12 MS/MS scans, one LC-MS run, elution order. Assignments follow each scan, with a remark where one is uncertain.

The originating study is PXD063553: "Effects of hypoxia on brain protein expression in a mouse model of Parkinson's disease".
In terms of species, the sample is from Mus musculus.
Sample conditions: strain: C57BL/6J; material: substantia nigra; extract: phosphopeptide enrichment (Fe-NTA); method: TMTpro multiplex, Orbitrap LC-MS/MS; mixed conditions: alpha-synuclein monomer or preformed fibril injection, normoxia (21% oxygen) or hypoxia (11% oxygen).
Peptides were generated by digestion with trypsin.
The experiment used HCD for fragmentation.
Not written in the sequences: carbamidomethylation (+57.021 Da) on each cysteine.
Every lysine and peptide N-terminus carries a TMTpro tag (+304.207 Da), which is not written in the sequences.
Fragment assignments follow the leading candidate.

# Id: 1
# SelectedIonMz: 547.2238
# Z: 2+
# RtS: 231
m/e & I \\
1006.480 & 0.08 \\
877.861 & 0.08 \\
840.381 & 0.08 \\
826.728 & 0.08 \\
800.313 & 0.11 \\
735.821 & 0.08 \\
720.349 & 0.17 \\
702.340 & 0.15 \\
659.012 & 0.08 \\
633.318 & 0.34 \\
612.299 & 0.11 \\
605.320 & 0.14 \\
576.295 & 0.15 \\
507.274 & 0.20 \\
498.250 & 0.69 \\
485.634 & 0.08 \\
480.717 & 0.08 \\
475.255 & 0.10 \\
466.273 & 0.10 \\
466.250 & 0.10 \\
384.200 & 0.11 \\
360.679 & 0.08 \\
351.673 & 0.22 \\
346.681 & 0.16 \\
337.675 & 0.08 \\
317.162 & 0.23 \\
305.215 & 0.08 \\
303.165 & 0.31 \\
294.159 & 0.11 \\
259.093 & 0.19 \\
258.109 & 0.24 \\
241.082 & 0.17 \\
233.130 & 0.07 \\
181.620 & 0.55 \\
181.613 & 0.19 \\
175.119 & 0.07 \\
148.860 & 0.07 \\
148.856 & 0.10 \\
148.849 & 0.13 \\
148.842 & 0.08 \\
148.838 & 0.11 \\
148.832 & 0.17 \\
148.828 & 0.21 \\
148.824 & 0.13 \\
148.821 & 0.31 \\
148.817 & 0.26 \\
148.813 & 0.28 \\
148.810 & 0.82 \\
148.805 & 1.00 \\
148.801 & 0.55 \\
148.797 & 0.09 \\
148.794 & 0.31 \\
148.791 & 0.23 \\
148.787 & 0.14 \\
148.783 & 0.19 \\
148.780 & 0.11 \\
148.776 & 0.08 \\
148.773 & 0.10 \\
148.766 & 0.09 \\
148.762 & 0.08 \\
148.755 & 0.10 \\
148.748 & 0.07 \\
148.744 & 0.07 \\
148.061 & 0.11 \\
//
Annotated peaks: 148.061 [y1+], 258.109 [y2-H2O+], 259.093 [y2-NH3+], 305.215 [cleaved tag], 507.274 [b2+], 576.295 [b3-H3PO4+], 633.318 [b4-H3PO4+], 720.349 [b5-H3PO4+], 800.313 [b5-H2O+]
Peptide: SDS[Phospho]GSQE - 85%; else other - 15%
Mods: phosphorylation on S3 | Precursor mass error: +3.1 ppm | Explained intensity: 13% | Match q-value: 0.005

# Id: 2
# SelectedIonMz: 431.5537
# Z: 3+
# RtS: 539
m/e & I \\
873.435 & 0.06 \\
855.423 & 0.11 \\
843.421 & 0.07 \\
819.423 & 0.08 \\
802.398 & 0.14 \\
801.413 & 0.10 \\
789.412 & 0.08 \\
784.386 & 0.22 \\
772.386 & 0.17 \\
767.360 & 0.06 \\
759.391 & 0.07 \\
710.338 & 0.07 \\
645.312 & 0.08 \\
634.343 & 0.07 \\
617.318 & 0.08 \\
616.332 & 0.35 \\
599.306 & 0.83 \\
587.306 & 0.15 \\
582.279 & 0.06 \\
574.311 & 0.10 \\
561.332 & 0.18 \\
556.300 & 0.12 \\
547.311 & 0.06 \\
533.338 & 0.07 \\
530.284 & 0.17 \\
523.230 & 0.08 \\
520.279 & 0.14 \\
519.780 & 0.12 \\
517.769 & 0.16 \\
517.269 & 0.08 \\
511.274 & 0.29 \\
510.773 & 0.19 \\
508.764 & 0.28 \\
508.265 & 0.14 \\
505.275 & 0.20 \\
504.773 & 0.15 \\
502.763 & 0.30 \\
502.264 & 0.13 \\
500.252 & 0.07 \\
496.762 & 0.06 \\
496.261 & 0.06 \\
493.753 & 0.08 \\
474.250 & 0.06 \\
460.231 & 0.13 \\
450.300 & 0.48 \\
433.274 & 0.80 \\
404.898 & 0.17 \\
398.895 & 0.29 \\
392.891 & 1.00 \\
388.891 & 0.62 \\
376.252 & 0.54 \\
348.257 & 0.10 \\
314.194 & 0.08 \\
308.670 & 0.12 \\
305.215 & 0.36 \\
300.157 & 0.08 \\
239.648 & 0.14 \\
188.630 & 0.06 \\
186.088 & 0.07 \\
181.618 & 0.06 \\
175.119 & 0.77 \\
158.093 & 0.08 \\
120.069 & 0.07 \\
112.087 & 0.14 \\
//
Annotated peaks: 112.087 [immonium R-NH3], 158.093 [y1-NH3+], 175.119 [y1+], 239.648 [y3++], 305.215 [cleaved tag], 314.194 [y2-NH3+], 348.257 [a1+], 376.252 [b1+], 398.895 [parent-H3PO4+++], 433.274 [b2+], 533.338 [a3+], 547.311 [y4-H3PO4+], 561.332 [b3+], 634.343 [y5-H3PO4+], 819.423 [y7-H3PO4+]
Peptide: AGQSS[Phospho]FRR - 55%; else AGQS[Phospho]SFRR - 10%; else other - 35%

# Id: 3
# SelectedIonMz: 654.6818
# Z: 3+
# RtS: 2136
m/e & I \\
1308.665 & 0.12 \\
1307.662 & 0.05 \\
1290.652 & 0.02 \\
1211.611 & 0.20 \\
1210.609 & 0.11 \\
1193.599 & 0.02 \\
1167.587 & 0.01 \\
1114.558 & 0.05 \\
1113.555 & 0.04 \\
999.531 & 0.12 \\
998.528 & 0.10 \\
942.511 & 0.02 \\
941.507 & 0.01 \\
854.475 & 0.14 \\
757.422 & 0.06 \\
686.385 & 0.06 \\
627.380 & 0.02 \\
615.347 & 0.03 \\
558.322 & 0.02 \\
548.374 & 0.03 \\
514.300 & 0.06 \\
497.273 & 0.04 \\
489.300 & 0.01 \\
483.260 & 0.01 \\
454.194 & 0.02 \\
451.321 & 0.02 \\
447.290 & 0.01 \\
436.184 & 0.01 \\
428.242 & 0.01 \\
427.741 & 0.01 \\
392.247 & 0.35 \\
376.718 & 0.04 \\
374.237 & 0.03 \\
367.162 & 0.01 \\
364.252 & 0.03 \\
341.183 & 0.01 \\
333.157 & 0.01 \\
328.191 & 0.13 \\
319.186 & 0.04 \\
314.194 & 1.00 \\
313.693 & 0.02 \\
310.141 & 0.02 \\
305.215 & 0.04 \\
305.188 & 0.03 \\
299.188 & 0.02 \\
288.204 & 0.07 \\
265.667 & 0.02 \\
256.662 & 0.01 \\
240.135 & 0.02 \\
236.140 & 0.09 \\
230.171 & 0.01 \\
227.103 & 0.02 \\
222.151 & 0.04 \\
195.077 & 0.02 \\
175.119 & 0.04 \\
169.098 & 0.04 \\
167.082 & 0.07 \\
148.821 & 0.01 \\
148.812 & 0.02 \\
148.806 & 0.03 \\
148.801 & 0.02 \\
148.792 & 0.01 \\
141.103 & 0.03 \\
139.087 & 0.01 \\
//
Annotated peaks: -
Peptide: no confident match

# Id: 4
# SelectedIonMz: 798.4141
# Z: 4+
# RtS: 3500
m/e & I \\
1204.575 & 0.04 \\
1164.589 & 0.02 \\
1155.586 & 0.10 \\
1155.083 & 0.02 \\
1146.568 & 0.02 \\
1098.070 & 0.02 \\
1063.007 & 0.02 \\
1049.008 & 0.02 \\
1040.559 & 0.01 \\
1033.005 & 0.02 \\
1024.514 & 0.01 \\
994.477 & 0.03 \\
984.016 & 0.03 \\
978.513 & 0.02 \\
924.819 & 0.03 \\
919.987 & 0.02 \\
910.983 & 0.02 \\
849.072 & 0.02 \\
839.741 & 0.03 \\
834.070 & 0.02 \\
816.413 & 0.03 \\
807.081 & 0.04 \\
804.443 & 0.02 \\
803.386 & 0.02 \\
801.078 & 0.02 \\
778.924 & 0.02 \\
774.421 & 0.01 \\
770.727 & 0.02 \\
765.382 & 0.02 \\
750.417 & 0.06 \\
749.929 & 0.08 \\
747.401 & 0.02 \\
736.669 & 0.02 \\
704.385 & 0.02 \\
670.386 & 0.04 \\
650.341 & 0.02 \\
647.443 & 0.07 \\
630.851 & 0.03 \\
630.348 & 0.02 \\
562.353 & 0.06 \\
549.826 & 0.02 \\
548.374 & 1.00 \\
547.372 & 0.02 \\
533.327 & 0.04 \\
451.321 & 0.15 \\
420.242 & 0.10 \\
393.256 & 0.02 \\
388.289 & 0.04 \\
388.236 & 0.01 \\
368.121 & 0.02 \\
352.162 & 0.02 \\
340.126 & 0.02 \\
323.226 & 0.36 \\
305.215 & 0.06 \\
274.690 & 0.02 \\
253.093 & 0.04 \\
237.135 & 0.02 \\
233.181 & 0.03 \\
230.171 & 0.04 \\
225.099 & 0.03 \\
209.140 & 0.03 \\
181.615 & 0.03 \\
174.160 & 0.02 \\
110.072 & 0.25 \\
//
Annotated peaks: -
Peptide: none found

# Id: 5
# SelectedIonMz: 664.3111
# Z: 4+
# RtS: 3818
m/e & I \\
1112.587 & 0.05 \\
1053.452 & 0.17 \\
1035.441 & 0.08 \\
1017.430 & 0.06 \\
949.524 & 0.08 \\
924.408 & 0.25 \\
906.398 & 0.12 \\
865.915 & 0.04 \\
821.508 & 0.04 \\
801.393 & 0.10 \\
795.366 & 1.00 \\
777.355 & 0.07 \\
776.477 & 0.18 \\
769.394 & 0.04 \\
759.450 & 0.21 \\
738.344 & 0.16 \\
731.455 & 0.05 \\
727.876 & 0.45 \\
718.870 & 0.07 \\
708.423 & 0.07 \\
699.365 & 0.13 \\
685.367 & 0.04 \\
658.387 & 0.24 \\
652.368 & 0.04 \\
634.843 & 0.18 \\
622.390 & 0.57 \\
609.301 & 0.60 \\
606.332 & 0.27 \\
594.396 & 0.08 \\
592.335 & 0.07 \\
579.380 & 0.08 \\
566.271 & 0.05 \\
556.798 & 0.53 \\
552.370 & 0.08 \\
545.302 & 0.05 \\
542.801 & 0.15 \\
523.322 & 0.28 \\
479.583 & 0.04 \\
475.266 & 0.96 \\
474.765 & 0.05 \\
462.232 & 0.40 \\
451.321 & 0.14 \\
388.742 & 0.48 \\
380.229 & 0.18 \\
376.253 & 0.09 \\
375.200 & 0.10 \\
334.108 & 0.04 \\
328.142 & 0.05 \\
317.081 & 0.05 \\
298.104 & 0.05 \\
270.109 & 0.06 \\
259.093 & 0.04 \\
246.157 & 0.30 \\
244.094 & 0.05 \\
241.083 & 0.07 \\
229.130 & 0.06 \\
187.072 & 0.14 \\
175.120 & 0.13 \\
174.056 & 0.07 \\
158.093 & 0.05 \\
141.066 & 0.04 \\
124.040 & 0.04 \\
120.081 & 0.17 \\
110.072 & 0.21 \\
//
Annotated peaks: -
Peptide: unidentified

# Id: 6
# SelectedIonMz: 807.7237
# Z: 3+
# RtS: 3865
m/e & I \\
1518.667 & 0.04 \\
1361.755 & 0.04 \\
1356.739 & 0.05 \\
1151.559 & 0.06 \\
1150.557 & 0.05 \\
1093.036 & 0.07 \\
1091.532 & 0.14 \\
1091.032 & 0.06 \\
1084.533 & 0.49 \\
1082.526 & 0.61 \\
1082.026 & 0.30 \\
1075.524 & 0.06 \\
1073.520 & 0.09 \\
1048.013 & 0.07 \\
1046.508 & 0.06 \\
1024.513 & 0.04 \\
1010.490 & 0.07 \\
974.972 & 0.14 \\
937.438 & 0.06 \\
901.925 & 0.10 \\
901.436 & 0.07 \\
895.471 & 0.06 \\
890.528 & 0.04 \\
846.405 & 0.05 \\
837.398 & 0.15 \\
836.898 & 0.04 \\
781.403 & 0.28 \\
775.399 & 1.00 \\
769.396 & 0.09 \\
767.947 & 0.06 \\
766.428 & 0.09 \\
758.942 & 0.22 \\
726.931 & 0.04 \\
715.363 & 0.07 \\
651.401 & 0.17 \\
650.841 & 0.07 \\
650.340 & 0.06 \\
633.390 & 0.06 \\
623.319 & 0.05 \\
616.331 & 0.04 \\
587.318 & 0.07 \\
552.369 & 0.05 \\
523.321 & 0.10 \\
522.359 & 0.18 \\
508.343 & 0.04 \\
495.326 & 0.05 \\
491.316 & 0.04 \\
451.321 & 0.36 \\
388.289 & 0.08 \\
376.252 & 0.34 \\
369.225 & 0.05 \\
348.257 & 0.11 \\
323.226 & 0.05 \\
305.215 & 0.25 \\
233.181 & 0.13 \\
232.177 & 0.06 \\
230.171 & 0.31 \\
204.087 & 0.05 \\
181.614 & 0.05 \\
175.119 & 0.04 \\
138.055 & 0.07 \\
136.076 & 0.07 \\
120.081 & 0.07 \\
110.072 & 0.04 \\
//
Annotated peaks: -
Peptide: no reliable match

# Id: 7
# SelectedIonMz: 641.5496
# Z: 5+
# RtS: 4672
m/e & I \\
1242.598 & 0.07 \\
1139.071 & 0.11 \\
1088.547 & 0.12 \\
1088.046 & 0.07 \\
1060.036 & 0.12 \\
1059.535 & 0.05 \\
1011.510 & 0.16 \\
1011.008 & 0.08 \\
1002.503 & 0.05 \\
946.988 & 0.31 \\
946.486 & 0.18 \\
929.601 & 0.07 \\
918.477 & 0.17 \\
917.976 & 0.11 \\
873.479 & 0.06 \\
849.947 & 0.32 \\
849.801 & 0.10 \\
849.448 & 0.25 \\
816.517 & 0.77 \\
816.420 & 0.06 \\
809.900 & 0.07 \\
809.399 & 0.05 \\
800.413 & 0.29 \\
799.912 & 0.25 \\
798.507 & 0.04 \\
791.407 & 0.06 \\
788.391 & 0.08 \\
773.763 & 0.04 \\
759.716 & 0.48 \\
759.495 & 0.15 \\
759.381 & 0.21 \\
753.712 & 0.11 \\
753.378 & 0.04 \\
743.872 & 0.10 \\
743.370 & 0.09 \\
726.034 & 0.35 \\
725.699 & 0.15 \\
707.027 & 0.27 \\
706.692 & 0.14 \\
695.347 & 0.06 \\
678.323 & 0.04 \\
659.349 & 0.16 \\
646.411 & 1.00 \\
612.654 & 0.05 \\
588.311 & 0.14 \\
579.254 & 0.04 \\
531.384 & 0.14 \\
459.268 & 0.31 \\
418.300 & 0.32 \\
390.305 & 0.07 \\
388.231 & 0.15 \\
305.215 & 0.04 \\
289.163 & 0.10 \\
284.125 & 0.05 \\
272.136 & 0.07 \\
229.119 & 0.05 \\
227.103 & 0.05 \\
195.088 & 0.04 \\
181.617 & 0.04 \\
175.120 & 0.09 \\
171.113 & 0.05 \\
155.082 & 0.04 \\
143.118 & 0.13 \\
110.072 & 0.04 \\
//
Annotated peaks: -
Peptide: no peptide assigned

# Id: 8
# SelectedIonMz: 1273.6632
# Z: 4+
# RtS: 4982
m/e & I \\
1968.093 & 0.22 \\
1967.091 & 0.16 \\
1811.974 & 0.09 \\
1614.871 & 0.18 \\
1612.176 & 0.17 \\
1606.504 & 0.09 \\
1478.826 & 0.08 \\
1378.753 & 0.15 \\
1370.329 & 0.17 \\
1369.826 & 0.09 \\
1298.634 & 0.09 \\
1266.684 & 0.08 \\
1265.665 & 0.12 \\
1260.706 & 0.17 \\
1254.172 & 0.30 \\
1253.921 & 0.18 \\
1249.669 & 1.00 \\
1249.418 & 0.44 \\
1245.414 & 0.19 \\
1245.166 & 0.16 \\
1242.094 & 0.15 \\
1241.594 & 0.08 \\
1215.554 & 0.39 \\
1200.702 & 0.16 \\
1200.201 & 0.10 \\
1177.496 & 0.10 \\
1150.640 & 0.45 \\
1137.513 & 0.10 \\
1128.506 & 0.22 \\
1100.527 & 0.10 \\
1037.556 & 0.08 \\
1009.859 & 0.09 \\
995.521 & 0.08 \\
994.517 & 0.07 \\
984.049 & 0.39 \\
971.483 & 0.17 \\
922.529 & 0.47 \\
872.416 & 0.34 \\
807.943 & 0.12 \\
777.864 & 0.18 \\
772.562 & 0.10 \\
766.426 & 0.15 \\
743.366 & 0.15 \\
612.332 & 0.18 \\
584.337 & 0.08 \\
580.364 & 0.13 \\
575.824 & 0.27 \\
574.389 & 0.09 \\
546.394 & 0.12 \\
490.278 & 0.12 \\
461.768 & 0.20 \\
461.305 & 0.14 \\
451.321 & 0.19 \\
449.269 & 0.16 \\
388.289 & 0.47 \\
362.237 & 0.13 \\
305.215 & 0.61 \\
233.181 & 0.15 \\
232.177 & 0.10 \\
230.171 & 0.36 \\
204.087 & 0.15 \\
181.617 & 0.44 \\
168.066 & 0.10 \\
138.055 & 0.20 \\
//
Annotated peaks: 305.215 [cleaved tag], 362.237 [b1+], 449.269 [b2+], 451.321 [y1+], 461.768 [y5++], 490.278 [int PGVVH], 546.394 [int LK], 575.824 [y7++], 580.364 [y2+], 584.337 [a3+], 612.332 [b3+], 743.366 [b4+], 766.426 [y4+], 772.562 [int LILK], 777.864 [b11-H3PO4++], 807.943 [y11++], 872.416 [b5+], 922.529 [y5+], 971.483 [b6+], 984.049 [y15++], 1037.556 [y6+], 1100.527 [b7+], 1128.506 [b17-H3PO4++], 1150.640 [y7+], 1177.496 [b17++], 1200.201 [y16++], 1200.702 [y16++ isotope], 1215.554 [b8+], 1241.594 [b19-H3PO4++], 1242.094 [b19-H3PO4++ isotope], 1265.665 [y8+], 1369.826 [y19++], 1370.329 [y19++ isotope], 1378.753 [y9+], 1614.871 [y11+], 1967.091 [y15+], 1968.093 [y15+ isotope]
Peptide: GSYMEVEDNRS[Phospho]QVETEDLILKPGVVHVIDIDRGEEK - 95%
Mods: phosphorylation on S11 | Precursor mass error: +2.8 ppm | Explained intensity: 56% | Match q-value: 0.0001

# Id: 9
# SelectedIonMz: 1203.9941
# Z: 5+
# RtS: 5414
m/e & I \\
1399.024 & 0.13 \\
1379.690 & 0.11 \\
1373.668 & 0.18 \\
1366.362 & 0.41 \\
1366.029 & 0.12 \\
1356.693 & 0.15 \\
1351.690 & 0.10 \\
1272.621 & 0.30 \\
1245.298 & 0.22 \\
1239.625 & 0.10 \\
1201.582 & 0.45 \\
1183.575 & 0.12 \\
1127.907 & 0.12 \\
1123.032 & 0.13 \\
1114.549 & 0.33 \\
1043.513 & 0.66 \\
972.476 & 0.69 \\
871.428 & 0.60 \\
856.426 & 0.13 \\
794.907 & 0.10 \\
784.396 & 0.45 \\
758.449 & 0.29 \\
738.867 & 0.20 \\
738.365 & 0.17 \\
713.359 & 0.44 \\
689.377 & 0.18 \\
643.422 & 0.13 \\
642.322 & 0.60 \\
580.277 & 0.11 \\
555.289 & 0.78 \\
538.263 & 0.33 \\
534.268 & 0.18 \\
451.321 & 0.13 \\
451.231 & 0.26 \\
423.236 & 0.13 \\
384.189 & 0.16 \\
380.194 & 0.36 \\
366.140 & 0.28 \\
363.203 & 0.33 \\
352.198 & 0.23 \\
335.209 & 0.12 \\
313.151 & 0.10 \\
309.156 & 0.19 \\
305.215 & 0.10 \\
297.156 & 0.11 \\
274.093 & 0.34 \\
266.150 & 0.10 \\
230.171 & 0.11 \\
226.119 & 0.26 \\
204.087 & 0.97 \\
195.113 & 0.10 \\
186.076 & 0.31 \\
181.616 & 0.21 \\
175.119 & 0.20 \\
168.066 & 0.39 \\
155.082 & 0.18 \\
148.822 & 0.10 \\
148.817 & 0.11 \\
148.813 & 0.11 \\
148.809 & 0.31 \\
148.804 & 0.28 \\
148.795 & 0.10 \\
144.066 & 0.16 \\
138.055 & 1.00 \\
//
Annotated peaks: -
Peptide: not identified

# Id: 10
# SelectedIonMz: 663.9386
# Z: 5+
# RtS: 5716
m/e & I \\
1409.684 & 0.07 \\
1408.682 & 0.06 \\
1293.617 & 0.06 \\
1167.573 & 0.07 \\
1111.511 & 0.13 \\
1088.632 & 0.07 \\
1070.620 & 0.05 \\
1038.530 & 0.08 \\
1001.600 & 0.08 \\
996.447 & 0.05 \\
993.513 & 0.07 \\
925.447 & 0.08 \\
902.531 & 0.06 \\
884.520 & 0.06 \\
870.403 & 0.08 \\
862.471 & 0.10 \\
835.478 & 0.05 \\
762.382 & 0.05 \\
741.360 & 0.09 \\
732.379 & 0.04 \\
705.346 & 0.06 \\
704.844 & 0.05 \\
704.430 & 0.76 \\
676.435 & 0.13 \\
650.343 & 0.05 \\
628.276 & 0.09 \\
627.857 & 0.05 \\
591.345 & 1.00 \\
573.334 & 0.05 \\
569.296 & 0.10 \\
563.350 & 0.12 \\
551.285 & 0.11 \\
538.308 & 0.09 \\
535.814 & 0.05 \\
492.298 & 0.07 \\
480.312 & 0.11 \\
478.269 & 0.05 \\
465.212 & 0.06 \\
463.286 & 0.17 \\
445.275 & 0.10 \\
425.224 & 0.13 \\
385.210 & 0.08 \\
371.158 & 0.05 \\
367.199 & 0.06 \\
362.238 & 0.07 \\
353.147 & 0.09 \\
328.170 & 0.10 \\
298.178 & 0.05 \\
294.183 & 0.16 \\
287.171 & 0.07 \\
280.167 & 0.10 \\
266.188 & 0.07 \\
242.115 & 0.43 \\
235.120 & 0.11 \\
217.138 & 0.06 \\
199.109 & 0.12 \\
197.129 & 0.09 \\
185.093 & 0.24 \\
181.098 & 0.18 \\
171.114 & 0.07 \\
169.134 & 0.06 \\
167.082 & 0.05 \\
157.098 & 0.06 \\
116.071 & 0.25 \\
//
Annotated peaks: 116.071 [y1+], 169.134 [int PV-CO], 171.114 [int PT-CO], 181.098 [int PT-H2O], 185.093 [y2-H3PO4+], 197.129 [int PV], 199.109 [int PT], 235.120 [int PH], 242.115 [y3-H3PO4+], 280.167 [int PTV-H2O], 294.183 [int PPV], 298.178 [int PTV], 328.170 [int PVM], 362.238 [b1+], 371.158 [y4-H3PO4+], 385.210 [int PTVS], 425.224 [int PPVM], 445.275 [b2-H2O+], 463.286 [b2+], 465.212 [int PHTE], 478.269 [int PSPPV], 538.308 [int PPVMI], 563.350 [a3+], 569.296 [int PTVSPS], 573.334 [b3-H2O+], 591.345 [b3+], 628.276 [int PHTEY], 676.435 [a4+], 704.430 [b4+], 704.844 [y13-H3PO4++], 705.346 [y13-H3PO4++ isotope], 741.360 [int PHTEYI], 884.520 [b6-H2O+], 902.531 [b6+], 1001.600 [b7+], 1070.620 [b8-H2O+], 1088.632 [b8+], 1111.511 [y10-H3PO4+], 1408.682 [y13-H3PO4+], 1409.684 [y13-H3PO4+ isotope]
Peptide: GTQLPTVSPSPPVMIPTVPHTEYIEGS[Phospho]P - 80%; else other - 20%

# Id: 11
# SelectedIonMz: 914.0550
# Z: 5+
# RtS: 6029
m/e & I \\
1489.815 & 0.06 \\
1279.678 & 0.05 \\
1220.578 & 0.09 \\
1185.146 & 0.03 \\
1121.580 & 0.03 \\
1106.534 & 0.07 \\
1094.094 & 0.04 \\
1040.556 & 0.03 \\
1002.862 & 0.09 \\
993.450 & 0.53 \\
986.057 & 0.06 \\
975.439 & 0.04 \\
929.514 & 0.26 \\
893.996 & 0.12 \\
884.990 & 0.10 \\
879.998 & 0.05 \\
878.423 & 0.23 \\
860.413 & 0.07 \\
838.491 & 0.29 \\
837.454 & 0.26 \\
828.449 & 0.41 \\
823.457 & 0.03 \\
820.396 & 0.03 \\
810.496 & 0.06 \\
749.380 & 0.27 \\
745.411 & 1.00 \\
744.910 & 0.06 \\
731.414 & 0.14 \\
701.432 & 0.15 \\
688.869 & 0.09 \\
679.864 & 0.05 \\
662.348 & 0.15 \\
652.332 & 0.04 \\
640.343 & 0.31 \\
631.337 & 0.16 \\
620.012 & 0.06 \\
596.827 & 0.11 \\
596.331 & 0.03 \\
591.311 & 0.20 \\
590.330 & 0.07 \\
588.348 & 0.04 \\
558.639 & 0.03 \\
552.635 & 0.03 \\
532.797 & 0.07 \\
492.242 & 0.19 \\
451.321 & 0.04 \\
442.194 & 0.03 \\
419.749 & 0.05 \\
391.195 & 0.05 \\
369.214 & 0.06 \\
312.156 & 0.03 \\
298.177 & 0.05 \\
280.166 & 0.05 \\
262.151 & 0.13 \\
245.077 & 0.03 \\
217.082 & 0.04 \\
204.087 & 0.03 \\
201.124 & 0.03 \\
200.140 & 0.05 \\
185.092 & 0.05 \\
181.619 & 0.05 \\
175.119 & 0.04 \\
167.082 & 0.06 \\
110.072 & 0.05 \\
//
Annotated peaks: -
Peptide: unidentified

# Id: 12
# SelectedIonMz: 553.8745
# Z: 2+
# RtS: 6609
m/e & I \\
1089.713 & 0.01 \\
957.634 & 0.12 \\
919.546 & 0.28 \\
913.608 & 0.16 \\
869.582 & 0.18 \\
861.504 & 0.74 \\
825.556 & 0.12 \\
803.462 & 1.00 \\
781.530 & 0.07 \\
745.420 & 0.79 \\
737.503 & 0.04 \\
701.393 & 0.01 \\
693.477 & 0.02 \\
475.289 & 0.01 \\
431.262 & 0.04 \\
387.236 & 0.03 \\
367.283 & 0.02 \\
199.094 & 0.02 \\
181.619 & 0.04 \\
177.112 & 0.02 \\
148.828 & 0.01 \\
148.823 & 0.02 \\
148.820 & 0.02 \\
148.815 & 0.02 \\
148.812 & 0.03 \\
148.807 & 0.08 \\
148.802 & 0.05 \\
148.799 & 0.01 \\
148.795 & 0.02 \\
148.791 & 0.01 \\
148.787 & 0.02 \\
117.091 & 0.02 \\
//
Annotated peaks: -
Peptide: unknown